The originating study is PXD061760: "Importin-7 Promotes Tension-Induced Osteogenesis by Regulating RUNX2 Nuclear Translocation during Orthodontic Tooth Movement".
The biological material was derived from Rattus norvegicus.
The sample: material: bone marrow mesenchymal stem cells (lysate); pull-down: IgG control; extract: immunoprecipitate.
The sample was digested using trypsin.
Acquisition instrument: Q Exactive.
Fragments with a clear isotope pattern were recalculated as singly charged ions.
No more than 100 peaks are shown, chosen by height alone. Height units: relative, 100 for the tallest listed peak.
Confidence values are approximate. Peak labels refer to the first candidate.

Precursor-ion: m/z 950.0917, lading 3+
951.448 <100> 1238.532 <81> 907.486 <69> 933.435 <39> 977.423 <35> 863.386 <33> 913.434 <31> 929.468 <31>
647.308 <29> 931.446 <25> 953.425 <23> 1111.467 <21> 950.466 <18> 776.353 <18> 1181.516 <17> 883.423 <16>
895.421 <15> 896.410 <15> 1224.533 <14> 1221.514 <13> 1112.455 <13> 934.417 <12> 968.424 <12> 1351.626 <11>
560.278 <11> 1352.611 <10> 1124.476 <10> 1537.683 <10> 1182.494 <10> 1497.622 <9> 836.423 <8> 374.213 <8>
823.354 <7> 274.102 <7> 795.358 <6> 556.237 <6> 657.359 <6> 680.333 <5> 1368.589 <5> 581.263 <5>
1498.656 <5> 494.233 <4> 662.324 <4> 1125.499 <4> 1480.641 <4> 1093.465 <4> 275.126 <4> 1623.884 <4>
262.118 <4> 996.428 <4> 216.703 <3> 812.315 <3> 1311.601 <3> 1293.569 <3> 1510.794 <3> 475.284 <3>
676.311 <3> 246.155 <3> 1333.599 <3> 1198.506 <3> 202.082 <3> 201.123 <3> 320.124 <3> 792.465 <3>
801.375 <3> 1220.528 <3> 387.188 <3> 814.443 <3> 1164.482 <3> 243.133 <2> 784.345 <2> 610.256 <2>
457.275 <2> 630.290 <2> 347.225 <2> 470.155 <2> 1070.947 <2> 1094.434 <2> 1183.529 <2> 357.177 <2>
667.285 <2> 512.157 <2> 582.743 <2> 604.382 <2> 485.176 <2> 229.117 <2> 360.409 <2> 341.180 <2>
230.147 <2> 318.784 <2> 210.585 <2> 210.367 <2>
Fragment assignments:
| m/z | ion |
|---|---|
| 246.155 | y2 +AR |
| 374.213 | y3 +Q |
| 560.278 | y5 +GE |
| 647.308 | y6 +S |
| 776.353 | y7 +E |
| 863.386 | y8 +S |
| 977.423 | y9 +N |
| 1124.476 | y10 +F |
| 1181.516 | y11 +G |
| 1238.532 | y12 +G |
| 1351.626 | y13 +L |
| 676.311 | y13^2 |
| 1480.641 | y14 +E |
| 1537.683 | y15 +G |
| 357.177 | b4 |
| 494.233 | b5 +H |
| 581.263 | b6 +S |
| 680.333 | b7 +V |
| 795.358 | b8 +D |
| 996.428 | b10 +NS |
| 1111.467 | b11 +D |
| 556.237 | b11^2 |
| 1224.533 | b12 +L |
| 1311.601 | b13 +S |
| 1368.589 | b14 +G |
| 1497.622 | b15 +E |
| 630.290 | y6-NH3 |
| 1164.482 | y11-NH3 |
| 582.743 | y11-NH3^2 |
| 1220.528 | y12-H2O |
| 1221.514 | y12-NH3 |
| 1333.599 | y13-H2O |
| 1125.499 | y22-H2O^2 |
| 662.324 | b7-H2O |
| 1093.465 | b11-H2O |
| 1094.434 | b11-NH3 |
| 1293.569 | b13-H2O |
| 201.123 | int. LS |
| 202.082 | int. NS |
| 229.117 | int. DL |
| 243.133 | int. IE |
| 262.118 | int. FN |
| 274.102 | int. SGE |
| 387.188 | int. LSGE |
Candidates: {"GIEGHSVDNSDLSGELGGFNSESGEQAR": 0.99}
Mods: none
Formula: C115H178N36O49
Calculated monoisotopic mass: 2847.2543 Da
Intensity explained: 44%
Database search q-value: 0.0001
Precursor neutral mass: 2847.253 Da
Residues whose order the peaks leave open: G1-G4, N9-S10, G24-E25, A27-R28